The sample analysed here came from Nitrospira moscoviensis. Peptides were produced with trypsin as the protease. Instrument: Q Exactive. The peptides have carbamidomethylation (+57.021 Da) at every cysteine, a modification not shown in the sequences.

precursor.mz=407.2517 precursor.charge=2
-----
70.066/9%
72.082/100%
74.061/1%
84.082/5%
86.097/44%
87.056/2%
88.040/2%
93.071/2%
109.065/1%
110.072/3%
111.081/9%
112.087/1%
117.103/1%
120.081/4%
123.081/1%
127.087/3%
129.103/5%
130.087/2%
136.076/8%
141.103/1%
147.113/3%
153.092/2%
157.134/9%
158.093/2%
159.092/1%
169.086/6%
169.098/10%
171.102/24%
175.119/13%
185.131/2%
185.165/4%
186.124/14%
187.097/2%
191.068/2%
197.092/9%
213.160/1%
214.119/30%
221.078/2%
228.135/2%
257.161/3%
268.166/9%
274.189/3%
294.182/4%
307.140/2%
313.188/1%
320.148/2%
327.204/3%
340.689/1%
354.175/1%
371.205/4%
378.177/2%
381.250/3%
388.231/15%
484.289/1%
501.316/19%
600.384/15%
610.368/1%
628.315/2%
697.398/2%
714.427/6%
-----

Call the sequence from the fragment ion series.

Precursor: m/z 407.2517; charge: 2+; neutral mass: 812.489 Da.

The y series goes from the C-terminus, and its starting value is water plus a proton (19.018):
y1 175.119: +156.101 = R
y2 274.189: +99.070 = V
y3 388.231: +114.042 = N
y4 501.316: +113.085 = L/I
y5 600.384: +99.068 = V
y6 714.427: +114.043 = N
Difference between MH+ and the last y ion: 99.07 = V

Starting from a proton (1.007), the b series reads from the N-terminus:
b2 214.119: +213.112 = a gap that could be G + R, or N + V
b3 313.188: +99.069 = V

Peptide: VNVLNVR | calculated mass: 812.487 Da. Telling L from I takes more than these masses.

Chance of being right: 99%
What each peak is: 175.119 [y1]; 274.189 [y2]; 388.231 [y3]; 501.316 [y4]; 600.384 [y5]; 714.427 [y6]; 214.119 [b2]; 313.188 [b3]; 158.093 [y1-NH3]; 257.161 [y2-NH3]; 371.205 [y3-NH3]; 484.289 [y4-NH3]; 697.398 [y6-NH3]; 197.092 [b2-NH3]; 186.124 [a2]; 185.165 [int(VL-CO)]; 213.160 [int(VL)]; 228.135 [int(LN)]; 327.204 [int(NVL)]; 72.082 [Imm-V]; 86.097 [Imm-L/I]; 87.056 [Imm-N]; 112.087 [Imm-R-NH3]